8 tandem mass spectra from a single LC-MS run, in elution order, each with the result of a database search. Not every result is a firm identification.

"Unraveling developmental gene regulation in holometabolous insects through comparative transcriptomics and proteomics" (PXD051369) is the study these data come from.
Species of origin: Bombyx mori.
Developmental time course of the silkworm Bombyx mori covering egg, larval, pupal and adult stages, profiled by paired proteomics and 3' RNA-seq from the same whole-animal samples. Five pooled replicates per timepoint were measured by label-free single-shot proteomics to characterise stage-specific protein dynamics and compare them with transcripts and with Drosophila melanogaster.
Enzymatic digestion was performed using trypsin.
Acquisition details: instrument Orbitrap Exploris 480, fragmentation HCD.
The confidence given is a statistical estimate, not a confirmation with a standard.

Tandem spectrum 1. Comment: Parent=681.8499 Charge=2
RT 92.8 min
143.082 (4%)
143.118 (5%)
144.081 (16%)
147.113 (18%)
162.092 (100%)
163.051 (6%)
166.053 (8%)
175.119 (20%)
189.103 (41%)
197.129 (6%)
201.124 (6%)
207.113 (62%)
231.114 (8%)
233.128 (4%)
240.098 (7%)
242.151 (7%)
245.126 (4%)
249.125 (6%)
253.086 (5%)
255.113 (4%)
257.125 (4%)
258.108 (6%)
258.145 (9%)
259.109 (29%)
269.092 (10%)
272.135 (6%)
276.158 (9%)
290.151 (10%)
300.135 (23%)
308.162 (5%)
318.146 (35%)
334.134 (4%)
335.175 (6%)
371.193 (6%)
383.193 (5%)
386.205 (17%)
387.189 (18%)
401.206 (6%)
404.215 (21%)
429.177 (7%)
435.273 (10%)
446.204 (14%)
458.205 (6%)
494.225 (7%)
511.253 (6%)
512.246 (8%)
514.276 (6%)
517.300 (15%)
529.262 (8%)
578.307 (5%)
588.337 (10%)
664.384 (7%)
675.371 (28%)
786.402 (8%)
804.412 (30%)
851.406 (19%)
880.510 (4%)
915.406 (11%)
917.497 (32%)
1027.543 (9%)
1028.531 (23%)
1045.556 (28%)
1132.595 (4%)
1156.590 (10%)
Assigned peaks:
- 147.113: y1 +K
- 276.158: y2 +E
- 404.215: y3 +Q
- 517.300: y4 +I
- 588.337: y5 +A
- 675.371: y6 +S
- 804.412: y7 +E
- 917.497: y8 +L
- 1045.556: y9 +Q
- 318.146: b2 +(ac)-FQ
- 446.204: b3 +Q
- 258.145: y2-H2O
- 386.205: y3-H2O
- 387.189: y3-NH3
- 786.402: y7-H2O
- 1027.543: y9-H2O
- 1028.531: y9-NH3
- 514.276: y9-H2O^2+
- 1156.590: y10-NH3
- 578.307: y10-H2O^2+
- 300.135: b2-H2O
- 429.177: b3-NH3
- 162.092: a1
- 290.151: a2
- 240.098: internal QE-H2O
- 242.151: internal QL
- 257.125: internal QQ
- 258.108: internal QE
- 371.193: internal QLE
- 401.206: internal LESA
Proposed sequence: (ac)-FQQLESAIQEK [0.85]

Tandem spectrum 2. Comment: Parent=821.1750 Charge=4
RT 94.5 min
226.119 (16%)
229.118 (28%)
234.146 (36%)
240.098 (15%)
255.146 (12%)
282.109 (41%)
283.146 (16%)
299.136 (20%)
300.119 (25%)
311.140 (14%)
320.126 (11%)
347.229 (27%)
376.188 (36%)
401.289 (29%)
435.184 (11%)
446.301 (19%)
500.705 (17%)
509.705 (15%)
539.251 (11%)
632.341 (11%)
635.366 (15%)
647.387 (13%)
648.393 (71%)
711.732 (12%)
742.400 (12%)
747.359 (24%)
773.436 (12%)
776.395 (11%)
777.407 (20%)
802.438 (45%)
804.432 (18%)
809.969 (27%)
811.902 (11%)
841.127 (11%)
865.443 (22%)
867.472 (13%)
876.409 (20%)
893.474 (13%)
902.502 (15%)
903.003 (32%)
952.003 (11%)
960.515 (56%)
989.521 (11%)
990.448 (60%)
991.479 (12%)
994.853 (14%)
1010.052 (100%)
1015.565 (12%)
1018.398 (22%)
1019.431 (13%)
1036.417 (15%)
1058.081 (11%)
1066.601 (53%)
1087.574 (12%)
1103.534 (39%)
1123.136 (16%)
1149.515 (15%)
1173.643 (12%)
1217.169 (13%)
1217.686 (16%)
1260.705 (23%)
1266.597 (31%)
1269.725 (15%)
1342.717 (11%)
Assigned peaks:
- 234.146: y2 +SK
- 347.229: y3 +L
- 446.301: y4 +V
- 902.502: y8
- 1015.565: y9 +L
- 809.969: y14^2+
- 867.472: y15^2+ +D
- 903.003: y16^2+ +A
- 960.515: y17^2+ +D
- 1010.052: y18^2+ +V
- 1066.601: y19^2+ +I
- 1123.136: y20^2+ +L
- 1173.643: y21^2+ +T
- 1217.169: y22^2+ +S
- 1260.705: y23^2+ +S
- 994.853: y27^3+
- 299.136: b3 +NPS
- 1036.417: b10
- 1149.515: b11 +L
- 952.003: y17-NH3^2+
- 1058.081: y19-NH3^2+
- 282.109: b3-NH3
- 1018.398: b10-H2O
- 300.119: internal SPD
Proposed sequence: NPSPDSYSSTLIVDADGRVYKLENNVVLSK with an M+1 precursor [0.99]

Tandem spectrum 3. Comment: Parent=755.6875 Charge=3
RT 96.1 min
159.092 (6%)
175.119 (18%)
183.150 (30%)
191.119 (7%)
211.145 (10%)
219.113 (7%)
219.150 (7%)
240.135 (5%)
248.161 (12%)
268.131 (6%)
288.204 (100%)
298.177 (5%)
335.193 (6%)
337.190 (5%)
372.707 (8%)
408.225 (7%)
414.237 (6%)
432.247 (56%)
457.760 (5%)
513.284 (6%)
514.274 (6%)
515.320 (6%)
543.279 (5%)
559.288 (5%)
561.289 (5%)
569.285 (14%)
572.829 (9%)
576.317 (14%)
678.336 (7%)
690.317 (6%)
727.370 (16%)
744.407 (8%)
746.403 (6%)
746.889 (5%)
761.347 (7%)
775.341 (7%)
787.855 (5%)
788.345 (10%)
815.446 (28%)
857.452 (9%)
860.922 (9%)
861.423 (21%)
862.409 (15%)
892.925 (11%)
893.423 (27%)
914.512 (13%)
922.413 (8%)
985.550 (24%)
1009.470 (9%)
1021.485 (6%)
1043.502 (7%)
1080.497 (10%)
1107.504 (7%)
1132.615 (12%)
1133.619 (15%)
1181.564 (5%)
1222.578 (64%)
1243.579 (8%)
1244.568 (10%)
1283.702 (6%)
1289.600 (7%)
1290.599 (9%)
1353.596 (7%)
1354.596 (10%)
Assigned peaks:
- 175.119: y1 +R
- 690.317: y5
- 761.347: y6 +A
- 862.409: y7 +T
- 1009.470: y8 +F
- 1080.497: y9 +A
- 1243.579: y10 +Y
- 775.341: b7
- 922.413: b8 +F
- 1021.485: b9 +V
- 787.855: b14^2+
- 191.119: b3-H2O^2+
Proposed sequence: ERIN(deam)GGM(ox)FVYAFTAAC(cam)FHR with an M+1 precursor [0.90]

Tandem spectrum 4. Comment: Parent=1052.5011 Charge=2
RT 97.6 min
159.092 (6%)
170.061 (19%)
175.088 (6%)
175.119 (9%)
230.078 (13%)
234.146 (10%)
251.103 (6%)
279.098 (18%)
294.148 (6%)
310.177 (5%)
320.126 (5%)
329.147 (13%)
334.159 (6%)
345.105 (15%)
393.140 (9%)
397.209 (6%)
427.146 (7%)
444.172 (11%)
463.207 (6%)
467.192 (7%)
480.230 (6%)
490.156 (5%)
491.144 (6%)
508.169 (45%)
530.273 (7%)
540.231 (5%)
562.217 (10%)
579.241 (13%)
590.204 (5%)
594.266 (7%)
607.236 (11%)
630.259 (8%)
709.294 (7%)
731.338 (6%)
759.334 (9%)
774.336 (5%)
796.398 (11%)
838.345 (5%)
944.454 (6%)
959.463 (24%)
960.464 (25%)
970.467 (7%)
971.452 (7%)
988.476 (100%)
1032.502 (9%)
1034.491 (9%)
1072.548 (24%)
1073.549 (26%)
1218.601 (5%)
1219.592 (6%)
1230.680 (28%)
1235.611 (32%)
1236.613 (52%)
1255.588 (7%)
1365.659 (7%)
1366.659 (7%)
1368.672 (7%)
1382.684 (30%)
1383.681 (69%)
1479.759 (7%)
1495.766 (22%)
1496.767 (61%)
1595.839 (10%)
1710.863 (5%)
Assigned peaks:
- 234.146: y2 +SK
- 397.209: y3 +Y
- 796.398: y6 +NRE
- 959.463: y7 +Y
- 1072.548: y8 +I
- 1235.611: y9 +Y
- 1382.684: y10 +F
- 1495.766: y11 +L
- 279.098: b2 +YD
- 393.140: b3 +N
- 508.169: b4 +D
- 607.236: b5 +V
- 1365.659: y10-NH3
- 490.156: b4-H2O
- 491.144: b4-NH3
- 251.103: a2
- 579.241: a5
- 329.147: internal NDV
- 345.105: internal DND
- 444.172: internal DNDV
- 960.464: y7 isotope
- 1073.549: y8 isotope
- 1236.613: y9 isotope
- 1366.659: y10-NH3 isotope
- 1383.681: y10 isotope
- 1496.767: y11 isotope
Proposed sequence: YDNDVLFYIYNREYSK with an M+2 precursor [0.99]

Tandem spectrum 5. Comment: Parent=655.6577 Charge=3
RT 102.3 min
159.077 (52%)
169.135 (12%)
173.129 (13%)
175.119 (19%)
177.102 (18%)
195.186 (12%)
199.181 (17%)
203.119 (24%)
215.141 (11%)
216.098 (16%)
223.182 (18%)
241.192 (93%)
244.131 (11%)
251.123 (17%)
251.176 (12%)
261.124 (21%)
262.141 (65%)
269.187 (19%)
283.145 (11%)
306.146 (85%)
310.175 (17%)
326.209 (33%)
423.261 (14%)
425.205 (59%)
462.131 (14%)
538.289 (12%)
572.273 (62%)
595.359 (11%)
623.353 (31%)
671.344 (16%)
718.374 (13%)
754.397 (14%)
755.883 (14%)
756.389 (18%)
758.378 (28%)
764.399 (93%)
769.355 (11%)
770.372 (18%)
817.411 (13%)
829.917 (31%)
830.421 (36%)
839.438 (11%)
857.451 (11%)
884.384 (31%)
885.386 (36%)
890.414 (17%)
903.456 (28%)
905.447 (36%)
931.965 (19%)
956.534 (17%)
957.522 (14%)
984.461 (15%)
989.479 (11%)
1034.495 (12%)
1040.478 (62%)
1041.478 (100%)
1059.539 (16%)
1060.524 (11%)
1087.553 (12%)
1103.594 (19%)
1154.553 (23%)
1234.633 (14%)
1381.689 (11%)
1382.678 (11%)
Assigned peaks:
- 175.119: y1 +R
- 283.145: y4^2+ +FGW
- 890.414: y7 +MGH
- 989.479: y8 +V
- 216.098: b2 +NT
- 671.344: y12-H2O^2+
Proposed sequence: NTEYPVGTLVMGHFGWR with an M+1 precursor [0.45]

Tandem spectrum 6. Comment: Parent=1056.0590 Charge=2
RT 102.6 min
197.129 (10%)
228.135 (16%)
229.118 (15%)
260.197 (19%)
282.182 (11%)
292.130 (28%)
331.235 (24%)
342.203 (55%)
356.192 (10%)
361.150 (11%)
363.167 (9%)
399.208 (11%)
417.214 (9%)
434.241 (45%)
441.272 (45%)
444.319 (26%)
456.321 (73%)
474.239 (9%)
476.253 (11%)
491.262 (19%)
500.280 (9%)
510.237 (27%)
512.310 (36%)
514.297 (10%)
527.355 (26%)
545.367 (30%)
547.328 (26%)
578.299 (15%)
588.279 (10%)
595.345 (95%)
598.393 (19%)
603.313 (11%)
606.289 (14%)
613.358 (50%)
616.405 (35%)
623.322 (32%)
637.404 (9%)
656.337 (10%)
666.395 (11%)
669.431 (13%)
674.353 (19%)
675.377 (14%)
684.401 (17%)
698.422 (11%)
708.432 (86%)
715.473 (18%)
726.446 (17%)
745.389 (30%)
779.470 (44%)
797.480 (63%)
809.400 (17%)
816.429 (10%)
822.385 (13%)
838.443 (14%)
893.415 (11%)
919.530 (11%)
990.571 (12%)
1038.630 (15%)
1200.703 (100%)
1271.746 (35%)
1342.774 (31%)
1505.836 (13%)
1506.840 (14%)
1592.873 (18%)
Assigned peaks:
- 260.197: y2 +IK
- 456.321: y4 +PV
- 527.355: y5 +A
- 598.393: y6 +A
- 669.431: y7 +A
- 919.530: y9 +SY
- 990.571: y10 +A
- 1200.703: y12 +PI
- 1271.746: y13 +A
- 1342.774: y14 +A
- 1505.836: y15 +Y
- 1592.873: y16 +S
- 228.135: b3 +GGL
- 606.289: b7
- 588.279: b7-H2O
- 822.385: b9-H2O
- 893.415: b10-H2O
- 578.299: a7
- 282.182: internal API
- 292.130: internal YGA
- 603.313: internal PIASYA
- 1506.840: y15 isotope
Proposed sequence: GGLYGASYAAPIASYAAAPVIK [0.99]

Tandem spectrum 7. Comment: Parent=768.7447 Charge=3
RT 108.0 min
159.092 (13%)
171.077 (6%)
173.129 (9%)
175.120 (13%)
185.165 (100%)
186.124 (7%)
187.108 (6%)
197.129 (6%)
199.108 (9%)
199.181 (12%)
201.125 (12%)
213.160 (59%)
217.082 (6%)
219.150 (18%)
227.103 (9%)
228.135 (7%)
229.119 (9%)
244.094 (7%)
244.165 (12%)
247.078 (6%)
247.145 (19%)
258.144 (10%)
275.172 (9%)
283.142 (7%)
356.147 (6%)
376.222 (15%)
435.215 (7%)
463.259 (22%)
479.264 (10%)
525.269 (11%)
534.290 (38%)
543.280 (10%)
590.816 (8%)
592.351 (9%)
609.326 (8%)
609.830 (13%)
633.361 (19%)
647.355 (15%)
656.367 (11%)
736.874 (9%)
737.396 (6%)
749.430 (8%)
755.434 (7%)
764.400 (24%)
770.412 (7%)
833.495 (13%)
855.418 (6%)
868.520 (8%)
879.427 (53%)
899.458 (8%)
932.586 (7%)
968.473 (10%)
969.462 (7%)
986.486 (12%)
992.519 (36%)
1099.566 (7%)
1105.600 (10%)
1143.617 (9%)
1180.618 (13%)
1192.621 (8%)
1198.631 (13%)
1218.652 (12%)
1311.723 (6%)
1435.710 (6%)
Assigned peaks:
- 275.172: y2 +QK
- 376.222: y3 +T
- 463.259: y4 +S
- 534.290: y5 +A
- 633.361: y6 +V
- 764.400: y7 +M
- 879.427: y8 +D
- 992.519: y9 +I
- 1105.600: y10 +L
- 1192.621: y11 +S
- 1435.710: y13 +NE
- 213.160: b2 +LV
- 755.434: b7
- 868.520: b8 +I
- 1198.631: b11 +NES
- 1311.723: b12 +L
- 656.367: b12^2+
- 770.412: b14^2+ +ID
- 258.144: y2-NH3
- 1180.618: b11-H2O
- 590.816: b11-H2O^2+
- 647.355: b12-H2O^2+
- 185.165: a2
- 173.129: internal SL-CO
- 186.124: internal GK
- 201.125: internal SL
- 217.082: internal ES
- 228.135: internal IN
- 229.119: internal LD
- 244.094: internal NE
- 247.078: internal DM
Proposed sequence: LVLDGKEINESLIDMVASTQK with an M+1 precursor [0.99]

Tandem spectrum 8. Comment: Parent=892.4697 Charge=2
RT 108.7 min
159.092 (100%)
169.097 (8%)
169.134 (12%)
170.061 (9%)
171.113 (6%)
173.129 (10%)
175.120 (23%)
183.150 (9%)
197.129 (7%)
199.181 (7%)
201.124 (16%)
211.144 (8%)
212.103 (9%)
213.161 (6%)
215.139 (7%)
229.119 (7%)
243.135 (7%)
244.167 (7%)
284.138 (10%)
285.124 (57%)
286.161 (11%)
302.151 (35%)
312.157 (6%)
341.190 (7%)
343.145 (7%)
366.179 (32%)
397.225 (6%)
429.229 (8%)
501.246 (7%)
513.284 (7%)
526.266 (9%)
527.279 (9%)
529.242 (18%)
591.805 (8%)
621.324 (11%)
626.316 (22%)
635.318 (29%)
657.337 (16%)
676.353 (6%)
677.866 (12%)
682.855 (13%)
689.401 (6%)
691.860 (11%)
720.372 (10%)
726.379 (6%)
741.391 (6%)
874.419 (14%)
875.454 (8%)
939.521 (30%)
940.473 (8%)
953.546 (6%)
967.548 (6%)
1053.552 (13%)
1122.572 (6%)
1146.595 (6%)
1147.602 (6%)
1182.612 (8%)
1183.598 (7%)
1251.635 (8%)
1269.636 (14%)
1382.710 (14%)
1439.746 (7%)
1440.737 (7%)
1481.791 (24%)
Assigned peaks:
- 302.151: y2 +WP
- 229.119: b2 +VE
- 366.179: b3 +H
- 529.242: b4 +Y
- 657.337: b5 +K
- 940.473: b7 +PW
- 1053.552: b8 +I
- 527.279: b8^2+
- 1182.612: b9 +E
- 591.805: b9^2+
- 1269.636: b10 +S
- 635.318: b10^2+
- 1382.710: b11 +I
- 691.860: b11^2+
- 1481.791: b12 +V
- 741.391: b12^2+
- 284.138: y2-H2O
- 1251.635: b10-H2O
- 626.316: b10-H2O^2+
- 682.855: b11-H2O^2+
- 201.124: a2
- 501.246: a4
- 213.161: internal IV
- 215.139: internal IE-CO
- 243.135: internal IE
- 397.225: internal PWI
- 526.266: internal PWIE
- 726.379: internal PWIESI
- 159.092: imm. W
Proposed sequence: VEHYKPWIESIVWP with an M+1 precursor [0.99]